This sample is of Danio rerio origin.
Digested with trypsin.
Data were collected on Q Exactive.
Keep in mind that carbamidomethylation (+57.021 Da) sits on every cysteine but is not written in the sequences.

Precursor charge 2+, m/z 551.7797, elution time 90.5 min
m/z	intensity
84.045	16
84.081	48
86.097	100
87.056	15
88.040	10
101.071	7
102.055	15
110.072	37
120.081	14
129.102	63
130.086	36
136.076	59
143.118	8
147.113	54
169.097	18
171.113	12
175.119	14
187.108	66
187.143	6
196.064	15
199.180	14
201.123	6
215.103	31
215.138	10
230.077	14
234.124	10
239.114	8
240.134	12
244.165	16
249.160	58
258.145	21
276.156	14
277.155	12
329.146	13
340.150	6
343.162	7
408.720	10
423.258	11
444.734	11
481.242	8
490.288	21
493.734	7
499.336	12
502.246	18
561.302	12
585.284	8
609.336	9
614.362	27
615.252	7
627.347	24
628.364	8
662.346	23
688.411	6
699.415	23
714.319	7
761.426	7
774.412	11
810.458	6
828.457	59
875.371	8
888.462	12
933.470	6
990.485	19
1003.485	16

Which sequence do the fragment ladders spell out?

Precursor m/z 551.7797, charge 2+, neutral mass 1101.545 Da.

y series | from C-terminus | start H2O + H+ (19.018):
y1 147.113: +128.095 = K
y2 276.156: +129.043 = E
y4 490.288: +214.132 = possibly L/I + T (order not shown)
y5 627.347: +137.059 = H
y6 774.412: +147.065 = F
y7 888.462: +114.050 = N
y8 1003.485: +115.023 = D
Mass difference, last y ion to MH+: 99.07 = V

We read the b series from the N-terminus, starting from a proton (1.007):
b2 215.103: +214.096 = possibly D + V (order not shown)
b3 329.146: +114.043 = N
b 714.319: +385.173 = an open gap
From the final b ion to the full peptide (MH+, water subtracted): 370.22 = an open gap

The complement of y 490.288 lies 101.05 from b 714.319: T
The complement of y 276.156 lies 113.08 from b 714.319: L/I

Peptide: VDNFHTIEK | calculated mass: 1101.545 Da. Telling L from I takes more than these masses.

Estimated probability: 99%
Assigned peaks: Imm-E-18 84.045, Imm-K-17 84.081, Imm-L/I 86.097, Imm-N 87.056, Imm-D 88.040, Imm-E 102.055, Imm-H 110.072, Imm-F 120.081, y_1-18 129.102, y_1-17 130.086, y_1 147.113, a_2 187.108, internal-TI-28 187.143, b_2 215.103, internal-TI 215.138, internal-DN 230.077, internal-HT 239.114, y_2-18 258.145, y_2 276.156, b_3 329.146, y_7(2+) 444.734, internal-HTIE 481.242, y_4 490.288, y_8-17(2+) 493.734, y_8(2+) 502.246, y_5-18 609.336, y_5 627.347, b_6 714.319, y_6 774.412, y_7 888.462, y_8 1003.485